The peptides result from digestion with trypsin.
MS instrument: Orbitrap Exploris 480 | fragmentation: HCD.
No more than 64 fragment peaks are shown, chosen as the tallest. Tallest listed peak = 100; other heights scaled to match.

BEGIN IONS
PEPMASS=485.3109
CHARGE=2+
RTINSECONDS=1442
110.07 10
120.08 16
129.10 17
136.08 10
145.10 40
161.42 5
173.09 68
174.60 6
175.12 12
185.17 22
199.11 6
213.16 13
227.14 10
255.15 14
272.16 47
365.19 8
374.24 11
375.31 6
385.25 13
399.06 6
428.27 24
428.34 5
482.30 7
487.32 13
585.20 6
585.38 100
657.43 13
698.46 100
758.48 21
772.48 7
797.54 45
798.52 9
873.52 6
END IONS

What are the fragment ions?
y1 +R 175.12
y3 +LP 385.25
y5 +VT 585.38
y6 +I 698.46
y7 +V 797.54
b2 +TA 173.09
b3 +V 272.16
y2-NH3 255.15
a2 145.10
internal-VI-CO 185.17
internal-VI 213.16

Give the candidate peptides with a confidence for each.
TAVIVTLPR 99%

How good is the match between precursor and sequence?
Calculation gives m/z 485.3082, hence an error of +5.5 ppm.

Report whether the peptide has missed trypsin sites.
Missed sites: 0.